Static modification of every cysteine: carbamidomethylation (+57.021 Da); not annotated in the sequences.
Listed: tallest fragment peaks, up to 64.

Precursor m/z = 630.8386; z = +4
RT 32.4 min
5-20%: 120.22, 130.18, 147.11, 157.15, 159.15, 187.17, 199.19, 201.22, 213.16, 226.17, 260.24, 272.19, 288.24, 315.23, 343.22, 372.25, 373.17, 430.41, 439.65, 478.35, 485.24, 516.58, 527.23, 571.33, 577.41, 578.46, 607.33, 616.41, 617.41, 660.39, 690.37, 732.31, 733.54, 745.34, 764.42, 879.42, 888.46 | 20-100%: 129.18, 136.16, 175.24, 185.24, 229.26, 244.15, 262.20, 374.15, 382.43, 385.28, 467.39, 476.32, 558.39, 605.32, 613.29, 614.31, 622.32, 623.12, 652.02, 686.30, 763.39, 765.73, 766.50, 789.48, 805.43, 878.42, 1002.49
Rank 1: ISLKTFYCHKHNIMM(+15.99)ILNLK 0.60; alternatively ISLKTFYCHKHNIM(+15.99)MILNLK 0.40
Measured neutral mass: 2519.325 Da
Fragment assignments (top candidate): 120.22 -> immonium F; 129.18 -> y1-H2O; 136.16 -> immonium Y; 147.11 -> y1; 201.22 -> b2; 244.15 -> y4(2+); 260.24 -> y2; 272.19 -> b5(2+); 374.15 -> y3; 622.32 -> y10(2+); 690.37 -> b6; 765.73 -> b12(2+); 878.42 -> y7; 879.42 -> y7 13C

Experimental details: The sample analysed here came from Escherichia coli. The proteins underwent trypsin digestion. Fragmentation: HCD; instrument: Orbitrap Fusion Lumos. Fragment masses are of low resolution, good to about 0.5 m/z.